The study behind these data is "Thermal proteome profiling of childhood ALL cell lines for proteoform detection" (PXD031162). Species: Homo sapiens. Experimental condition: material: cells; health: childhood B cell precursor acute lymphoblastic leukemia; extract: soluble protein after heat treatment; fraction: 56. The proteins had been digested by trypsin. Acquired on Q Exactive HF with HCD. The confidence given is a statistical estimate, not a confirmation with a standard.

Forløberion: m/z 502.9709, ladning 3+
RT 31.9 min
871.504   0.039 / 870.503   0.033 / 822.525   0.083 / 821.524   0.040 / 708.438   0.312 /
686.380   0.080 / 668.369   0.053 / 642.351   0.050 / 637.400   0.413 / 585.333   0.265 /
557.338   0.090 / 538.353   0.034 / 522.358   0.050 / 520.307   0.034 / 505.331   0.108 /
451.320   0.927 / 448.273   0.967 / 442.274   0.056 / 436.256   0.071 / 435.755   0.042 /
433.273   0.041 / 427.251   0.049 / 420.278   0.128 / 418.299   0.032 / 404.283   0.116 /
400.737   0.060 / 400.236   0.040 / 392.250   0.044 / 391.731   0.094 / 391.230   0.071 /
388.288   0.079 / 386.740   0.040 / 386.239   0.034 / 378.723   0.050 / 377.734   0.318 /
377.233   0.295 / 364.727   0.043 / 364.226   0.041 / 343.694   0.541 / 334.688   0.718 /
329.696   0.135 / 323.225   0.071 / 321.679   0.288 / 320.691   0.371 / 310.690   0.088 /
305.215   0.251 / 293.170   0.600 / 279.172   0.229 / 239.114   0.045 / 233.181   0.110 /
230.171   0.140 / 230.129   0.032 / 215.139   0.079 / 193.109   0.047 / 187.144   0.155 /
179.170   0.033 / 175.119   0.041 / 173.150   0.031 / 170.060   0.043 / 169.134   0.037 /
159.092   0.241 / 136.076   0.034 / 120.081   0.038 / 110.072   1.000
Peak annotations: 451.320 y1 +K[TMTpro], 637.400 y2 +W, 708.438 y3 +A, 821.524 y4 +L, 448.273 b1 +[TMTpro]-E[Methyl], 585.333 b2 +H, 293.170 b2²⁺, 686.380 b3 +T, 343.694 b3²⁺, 400.236 b4²⁺ +L, 870.503 b5 +A, 435.755 b5²⁺, 310.690 y2-NH3²⁺, 668.369 b3-H2O, 334.688 b3-H2O²⁺, 391.230 b4-H2O²⁺, 420.278 a1, 557.338 a2, 187.144 TL-CO internal, 215.139 TL internal, 239.114 HT internal, 110.072 immonium H, 159.092 immonium W, 305.215 intact tag
Peptide call: [TMTpro]-E[Methyl]HTLAWK[TMTpro] [fairly high]
PTMs: a TMTpro tag on the N-terminus, methylation on E1 and a TMTpro tag on K7; Molecular formula: C58[13C]14H113N13[15N]4O17; Calculated monoisotopic mass: 1505.8851 Da; Intensity explained: 67%; From protein: Trifunctional purine biosynthetic protein adenosine-3 (GART, P22102); Protein positions: 14-20; Protein's organism: Homo sapiens; Observed mass: 1505.891 Da